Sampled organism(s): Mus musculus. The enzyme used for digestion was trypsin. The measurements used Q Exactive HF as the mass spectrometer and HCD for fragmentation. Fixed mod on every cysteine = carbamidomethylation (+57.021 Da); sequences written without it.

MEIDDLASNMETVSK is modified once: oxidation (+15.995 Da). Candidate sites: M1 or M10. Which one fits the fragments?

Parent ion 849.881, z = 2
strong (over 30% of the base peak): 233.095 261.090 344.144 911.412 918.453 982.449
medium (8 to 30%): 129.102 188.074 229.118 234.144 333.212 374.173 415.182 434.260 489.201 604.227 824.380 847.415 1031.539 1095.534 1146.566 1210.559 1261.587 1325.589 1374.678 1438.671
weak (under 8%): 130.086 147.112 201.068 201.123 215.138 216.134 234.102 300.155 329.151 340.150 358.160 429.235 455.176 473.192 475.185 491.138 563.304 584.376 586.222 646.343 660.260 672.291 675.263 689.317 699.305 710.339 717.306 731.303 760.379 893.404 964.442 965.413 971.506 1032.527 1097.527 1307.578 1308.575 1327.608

Placement on M10 fits b_2 at 261.090, y_8 at 911.412 and y_9 at 982.449; placement on M1 does not. M10 is the modified position, so the peptide reads MEIDDLASNM[+15.9949]ETVSK.

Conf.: secure
Assigned peaks:
- y_1-H2O, 129.10
- y_1-NH3, 130.09
- y_1, 147.11
- int(TV), 201.12
- y_2-H2O, 216.13
- int(ID), 229.12
- a_2, 233.10
- y_2, 234.14
- b_2, 261.09
- int(DLA), 300.16
- y_3, 333.21
- int(EID-H2O), 340.15
- int(IDD), 344.14
- int(EID), 358.16
- b_3, 374.17
- int(DDLA), 415.18
- y_4, 434.26
- b_4, 489.20
- y_5, 563.30
- b_5-H2O, 586.22
- b_5, 604.23
- y_6-CH4SO, 646.34
- a_6, 689.32
- b_6-H2O, 699.31
- y_6, 710.34
- b_6, 717.31
- y_7-CH4SO, 760.38
- y_7, 824.38
- y_8-CH4SO, 847.42
- y_8-H2O, 893.40
- y_8, 911.41
- y_9-CH4SO, 918.45
- y_9-H2O, 964.44
- y_9, 982.45
- y_10-CH4SO, 1031.54
- y_10, 1095.53
- y_11-CH4SO, 1146.57
- y_11, 1210.56
- y_12-CH4SO, 1261.59
- y_12-H2O, 1307.58
- y_12-H2O M+1, 1308.58
- y_12, 1325.59
- y_13-CH4SO, 1374.68
- y_13, 1438.67